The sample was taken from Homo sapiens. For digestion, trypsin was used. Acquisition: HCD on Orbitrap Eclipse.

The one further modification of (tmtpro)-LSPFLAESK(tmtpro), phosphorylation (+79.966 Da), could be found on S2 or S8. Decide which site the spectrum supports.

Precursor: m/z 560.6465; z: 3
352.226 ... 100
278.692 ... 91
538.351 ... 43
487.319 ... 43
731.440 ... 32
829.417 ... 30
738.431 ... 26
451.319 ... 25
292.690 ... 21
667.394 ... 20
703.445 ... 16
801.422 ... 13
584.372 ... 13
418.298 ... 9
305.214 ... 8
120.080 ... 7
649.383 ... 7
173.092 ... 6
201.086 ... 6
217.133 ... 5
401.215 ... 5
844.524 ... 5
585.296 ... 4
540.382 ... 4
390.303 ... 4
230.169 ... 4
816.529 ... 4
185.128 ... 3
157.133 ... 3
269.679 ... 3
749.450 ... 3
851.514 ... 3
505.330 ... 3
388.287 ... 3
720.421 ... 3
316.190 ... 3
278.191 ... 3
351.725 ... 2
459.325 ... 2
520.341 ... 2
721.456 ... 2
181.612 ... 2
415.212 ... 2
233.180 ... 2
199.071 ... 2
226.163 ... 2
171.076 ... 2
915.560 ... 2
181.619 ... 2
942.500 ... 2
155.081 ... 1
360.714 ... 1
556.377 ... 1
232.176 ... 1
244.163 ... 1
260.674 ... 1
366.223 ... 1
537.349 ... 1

What is seen for y2 at 538.351, y4 at 738.431 and b4 at 829.417 fits S2 and does not fit S8. Localized to S2: (tmtpro)-LS(ph)PFLAESK(tmtpro).

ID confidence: 0.99
Peak labels:
120.080	imm. F
157.133	internal LA-CO
173.092	internal AE-CO
185.128	internal LA
201.086	internal AE
226.163	y1++
260.674	y2-H2O++
269.679	y2++
305.214	whole tag
360.714	y4-H2O++
390.303	a1
418.298	b1
451.319	y1
487.319	b2-H3PO4
520.341	y2-H2O
538.351	y2
584.372	b3-H3PO4
585.296	b2
649.383	y3-H2O
667.394	y3
720.421	y4-H2O
731.440	b4-H3PO4
738.431	y4
801.422	a4
829.417	b4
844.524	b5-H3PO4
851.514	y5
915.560	b6-H3PO4
942.500	b5